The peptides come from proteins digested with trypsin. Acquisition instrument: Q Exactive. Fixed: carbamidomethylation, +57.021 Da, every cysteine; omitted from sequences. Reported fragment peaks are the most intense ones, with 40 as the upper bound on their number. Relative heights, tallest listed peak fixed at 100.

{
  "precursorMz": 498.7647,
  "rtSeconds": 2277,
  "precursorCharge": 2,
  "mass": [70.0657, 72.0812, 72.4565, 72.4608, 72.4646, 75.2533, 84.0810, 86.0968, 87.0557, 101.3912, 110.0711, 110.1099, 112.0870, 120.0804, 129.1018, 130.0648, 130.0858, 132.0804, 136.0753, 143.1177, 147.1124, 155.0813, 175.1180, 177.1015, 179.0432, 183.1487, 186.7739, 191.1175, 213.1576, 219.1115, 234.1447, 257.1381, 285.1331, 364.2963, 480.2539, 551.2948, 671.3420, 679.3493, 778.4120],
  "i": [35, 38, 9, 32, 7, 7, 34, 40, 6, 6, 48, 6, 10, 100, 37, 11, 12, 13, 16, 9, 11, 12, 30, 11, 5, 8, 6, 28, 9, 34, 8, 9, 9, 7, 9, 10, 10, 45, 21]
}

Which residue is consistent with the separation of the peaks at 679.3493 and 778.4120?
A gap of 99.0627 fits valine (V), residue mass 99.0684.

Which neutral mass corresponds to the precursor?
From (m/z − 1.00728) × 2 we get 995.515 Da.

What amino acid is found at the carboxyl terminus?
R, arginine.

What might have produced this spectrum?
1) FAVGAAYAAR [near certain, 99%]

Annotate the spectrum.
  175.1180 y1
  480.2539 y4
  551.2948 y5
  679.3493 y7
  778.4120 y8
  219.1115 b2
  191.1175 a2
  72.0812 Imm-V
  112.0870 Imm-R-17
  120.0804 Imm-F
  136.0753 Imm-Y